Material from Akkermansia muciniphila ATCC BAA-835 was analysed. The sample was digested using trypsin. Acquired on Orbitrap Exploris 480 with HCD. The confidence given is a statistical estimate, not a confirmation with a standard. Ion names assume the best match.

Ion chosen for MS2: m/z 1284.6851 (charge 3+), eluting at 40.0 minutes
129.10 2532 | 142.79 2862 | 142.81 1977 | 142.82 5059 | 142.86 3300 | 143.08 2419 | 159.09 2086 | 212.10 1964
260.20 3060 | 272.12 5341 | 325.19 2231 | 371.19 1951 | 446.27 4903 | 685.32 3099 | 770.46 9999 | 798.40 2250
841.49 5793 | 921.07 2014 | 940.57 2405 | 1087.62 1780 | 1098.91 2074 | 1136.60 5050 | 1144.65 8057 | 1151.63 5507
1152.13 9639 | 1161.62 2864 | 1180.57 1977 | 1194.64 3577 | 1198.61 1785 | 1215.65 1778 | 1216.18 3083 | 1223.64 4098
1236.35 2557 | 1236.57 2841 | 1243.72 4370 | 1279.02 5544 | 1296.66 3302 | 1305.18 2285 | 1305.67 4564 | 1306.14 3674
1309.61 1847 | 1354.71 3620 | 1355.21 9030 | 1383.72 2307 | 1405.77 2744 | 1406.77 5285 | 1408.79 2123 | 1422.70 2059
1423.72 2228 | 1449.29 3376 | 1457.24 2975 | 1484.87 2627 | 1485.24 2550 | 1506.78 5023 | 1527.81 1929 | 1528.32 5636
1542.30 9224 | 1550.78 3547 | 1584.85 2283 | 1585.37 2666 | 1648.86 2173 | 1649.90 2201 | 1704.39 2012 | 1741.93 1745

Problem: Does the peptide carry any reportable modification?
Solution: The answer is no.

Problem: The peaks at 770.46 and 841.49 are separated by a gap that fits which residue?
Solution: Gap of 71.03 observed, consistent with residue mass 71.04 for alanine (A).

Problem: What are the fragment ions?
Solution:
m/z 260.20: y2
m/z 446.27: y3
m/z 770.46: y6
m/z 841.49: y7
m/z 940.57: y8
m/z 1087.62: y9
m/z 1144.65: y10
m/z 1243.72: y11
m/z 1406.77: y12
m/z 1151.63: y20 2+
m/z 1527.81: y27 2+
m/z 1648.86: y29 2+
m/z 143.08: b2
m/z 272.12: b3
m/z 371.19: b4
m/z 685.32: b7
m/z 798.40: b8
m/z 1180.57: b12
m/z 1309.61: b13
m/z 1422.70: b14
m/z 1550.78: b15
m/z 1223.64: b23 2+
m/z 1305.18: b24 2+
m/z 1354.71: b25 2+
m/z 129.10: y1-H2O
m/z 1704.39: y30-NH3 2+
m/z 1296.66: b24-NH3 2+
m/z 1279.02: parent-NH3 3+
m/z 212.10: PN internal
m/z 325.19: PNL internal
m/z 159.09: immonium W
m/z 1152.13: y20 2+ 13C
m/z 1305.67: b24 2+ 13C
m/z 1355.21: b25 2+ 13C
m/z 1528.32: y27 2+ 13C

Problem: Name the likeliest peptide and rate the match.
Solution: AAEVGQELSASHELKPIAQETQKYVGFVAPNLWIK (prob. 99%)

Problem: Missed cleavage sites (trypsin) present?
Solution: Cleavage did not occur after K23; the total is 1.

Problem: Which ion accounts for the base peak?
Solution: m/z 770.46 is y6: the last 6 residues (PNLWIK), charge 1+.

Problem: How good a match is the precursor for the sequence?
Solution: Against the calculated m/z of 1284.6825, the error is +2.0 ppm.

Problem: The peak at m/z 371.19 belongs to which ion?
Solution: The ion b4 accounts for m/z 371.19: the first 4 residues (AAEV), charge 1+.